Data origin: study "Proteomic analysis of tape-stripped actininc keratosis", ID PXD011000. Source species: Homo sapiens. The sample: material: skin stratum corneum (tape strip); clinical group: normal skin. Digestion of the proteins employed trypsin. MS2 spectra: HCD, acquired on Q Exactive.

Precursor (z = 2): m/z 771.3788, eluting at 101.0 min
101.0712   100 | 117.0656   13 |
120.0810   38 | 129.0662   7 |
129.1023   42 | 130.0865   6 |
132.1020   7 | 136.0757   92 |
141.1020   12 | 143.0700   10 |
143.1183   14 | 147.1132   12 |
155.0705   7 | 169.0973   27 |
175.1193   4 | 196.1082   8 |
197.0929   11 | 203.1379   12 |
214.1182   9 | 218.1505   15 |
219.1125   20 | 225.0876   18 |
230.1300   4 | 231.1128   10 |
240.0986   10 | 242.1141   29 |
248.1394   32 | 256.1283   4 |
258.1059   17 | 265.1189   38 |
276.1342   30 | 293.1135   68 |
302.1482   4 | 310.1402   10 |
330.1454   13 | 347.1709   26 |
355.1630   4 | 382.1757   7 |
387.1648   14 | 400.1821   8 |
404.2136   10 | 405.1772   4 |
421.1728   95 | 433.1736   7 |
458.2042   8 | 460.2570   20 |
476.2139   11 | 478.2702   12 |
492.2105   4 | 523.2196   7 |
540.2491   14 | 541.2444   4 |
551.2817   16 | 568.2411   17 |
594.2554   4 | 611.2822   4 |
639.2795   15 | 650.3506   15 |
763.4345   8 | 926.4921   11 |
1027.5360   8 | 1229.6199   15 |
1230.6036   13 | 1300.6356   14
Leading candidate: (cam)-SPASDTYIVFGEAK (55%)
Peaks accounted for: a1 at 117.0656 | F immonium at 120.0810 | y1-H2O at 129.1023 | y1-NH3 at 130.0865 | Y immonium at 136.0757 | y1 at 147.1132 | a2 at 214.1182 | y2 at 218.1505 | int(GEA-H2O) at 240.0986 | b2 at 242.1141 | int(PAS) at 256.1283 | int(GEA) at 258.1059 | b4-H2O at 382.1757 | b4 at 400.1821 | y4 at 404.2136 | int(FGEA) at 405.1772 | y5 at 551.2817 | y6 at 650.3506 | y7 at 763.4345 | y8 at 926.4921 | y9 at 1027.5360 | y11 at 1229.6199 | y12 at 1300.6356